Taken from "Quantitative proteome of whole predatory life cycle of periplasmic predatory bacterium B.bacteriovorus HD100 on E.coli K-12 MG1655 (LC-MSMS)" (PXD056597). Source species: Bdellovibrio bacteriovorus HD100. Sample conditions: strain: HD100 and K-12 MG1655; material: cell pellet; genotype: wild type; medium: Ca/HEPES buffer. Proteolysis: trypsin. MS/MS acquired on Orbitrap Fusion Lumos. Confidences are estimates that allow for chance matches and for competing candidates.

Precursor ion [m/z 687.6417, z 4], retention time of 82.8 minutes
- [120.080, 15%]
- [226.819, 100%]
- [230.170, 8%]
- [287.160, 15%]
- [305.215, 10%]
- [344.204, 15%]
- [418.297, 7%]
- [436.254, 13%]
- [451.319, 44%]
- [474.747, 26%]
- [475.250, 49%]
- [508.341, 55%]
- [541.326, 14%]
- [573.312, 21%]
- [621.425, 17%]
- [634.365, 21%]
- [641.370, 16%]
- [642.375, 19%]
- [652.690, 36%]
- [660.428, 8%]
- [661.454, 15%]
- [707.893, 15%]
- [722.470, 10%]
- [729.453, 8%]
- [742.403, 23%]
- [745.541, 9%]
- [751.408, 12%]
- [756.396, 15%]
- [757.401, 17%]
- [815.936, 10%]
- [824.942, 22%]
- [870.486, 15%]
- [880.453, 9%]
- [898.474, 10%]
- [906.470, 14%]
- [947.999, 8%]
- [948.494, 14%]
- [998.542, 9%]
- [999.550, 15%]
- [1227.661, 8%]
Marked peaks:
mz,ion
451.319,y1
508.341,y2
621.425,y3
722.470,y4
541.326,b4^2+
634.365,b6^2+
707.893,b7^2+
751.408,b8^2+
824.942,b9^2+
906.470,b10^2+
742.403,b8-H2O^2+
815.936,b9-H2O^2+
947.999,b11-H2O^2+
948.494,b11-NH3^2+
120.080,F immonium
305.215,whole tag
Matches:
1) [TMTpro]-TQDK[TMTpro]GEFSFYTLTIGK[TMTpro], probability 99%
Chemical formula: C108[13C]21H202N22[15N]6O36 | Mass error: +0.5 ppm | Cleavages seen: 10 of 15 | Protein: Outer membrane beta-barrel domain-containing protein (Bd3275, Q6MI93) | Protein positions: 86-101 | Protein's organism: Bdellovibrio bacteriovorus | Stretches of unproven order: T1-K4, G5-E6, T11-L12